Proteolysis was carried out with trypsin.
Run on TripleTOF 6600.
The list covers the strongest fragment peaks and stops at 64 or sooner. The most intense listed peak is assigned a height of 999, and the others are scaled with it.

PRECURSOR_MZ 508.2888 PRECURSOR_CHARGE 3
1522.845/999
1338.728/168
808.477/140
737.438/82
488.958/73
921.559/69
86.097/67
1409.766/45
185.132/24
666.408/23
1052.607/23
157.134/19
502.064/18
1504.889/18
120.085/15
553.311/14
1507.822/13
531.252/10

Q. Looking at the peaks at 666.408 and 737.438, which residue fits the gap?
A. Between the peaks lies a gap of 71.030, matching alanine (A), for which the residue mass is 71.037.

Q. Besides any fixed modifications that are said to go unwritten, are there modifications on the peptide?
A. None.

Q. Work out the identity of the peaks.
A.
| m/z | ion |
|---|---|
| 86.097 | L/I immonium |
| 157.134 | a2 |
| 185.132 | b2 |
| 553.311 | y4 |
| 666.408 | y5 |
| 737.438 | y6 |
| 808.477 | y7 |
| 921.559 | y8 |
| 1052.607 | y9 |
| 1338.728 | y13 |
| 1409.766 | y14 |
| 1522.845 | parent |

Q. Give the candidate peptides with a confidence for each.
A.
1. LAGTGAMIAALQHLR (99%)

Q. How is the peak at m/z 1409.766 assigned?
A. m/z 1409.766 is due to y14, that is, the last 14 residues (AGTGAMIAALQHLR), charge 1+.

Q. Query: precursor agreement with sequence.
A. The calculated m/z comes out at 508.2889, for an error of -0.3 ppm.

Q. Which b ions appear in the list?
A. b2.

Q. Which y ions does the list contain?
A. y4, y5, y6, y7, y8, y9, y13 and y14.